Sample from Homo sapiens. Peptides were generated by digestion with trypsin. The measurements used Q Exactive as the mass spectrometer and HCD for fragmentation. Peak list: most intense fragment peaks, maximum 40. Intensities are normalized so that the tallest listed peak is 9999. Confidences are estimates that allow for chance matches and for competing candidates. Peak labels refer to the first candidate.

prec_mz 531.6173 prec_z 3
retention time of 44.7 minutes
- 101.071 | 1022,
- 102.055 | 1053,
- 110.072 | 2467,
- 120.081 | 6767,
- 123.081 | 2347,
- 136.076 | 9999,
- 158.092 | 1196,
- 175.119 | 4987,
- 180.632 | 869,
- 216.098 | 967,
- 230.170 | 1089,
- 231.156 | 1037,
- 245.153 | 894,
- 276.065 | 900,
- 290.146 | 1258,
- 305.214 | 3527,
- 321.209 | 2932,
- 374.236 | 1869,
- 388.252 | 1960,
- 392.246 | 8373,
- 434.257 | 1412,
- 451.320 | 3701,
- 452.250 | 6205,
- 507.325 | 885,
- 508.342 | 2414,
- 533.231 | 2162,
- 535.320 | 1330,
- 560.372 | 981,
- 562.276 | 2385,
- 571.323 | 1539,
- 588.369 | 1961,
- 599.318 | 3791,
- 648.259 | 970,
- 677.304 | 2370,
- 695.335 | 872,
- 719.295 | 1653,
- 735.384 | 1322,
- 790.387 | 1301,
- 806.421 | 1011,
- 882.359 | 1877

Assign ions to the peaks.
175.119 = y1+ | 562.276 = y4+ | 677.304 = y5+ | 790.387 = y6+ | 392.246 = b1+ | 588.369 = b3+ | 158.092 = y1-NH3+ | 560.372 = a3+ | 101.071 = imm(Q) | 305.214 = cleaved tag

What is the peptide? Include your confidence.
[TMTpro]-SPVSQLDC[Carbamidomethyl]LNR
ID confidence: 99%
Other possibilities: none found

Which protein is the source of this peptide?
Transducin-like enhancer protein 1 (TLE1, Q04724), residues 519 to 529 (other genes whose proteins hold it: 1).

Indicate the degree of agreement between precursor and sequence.
Error in ppm: -0.8 (calculated m/z 531.6177).

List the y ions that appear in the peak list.
y1, y4, y5 and y6.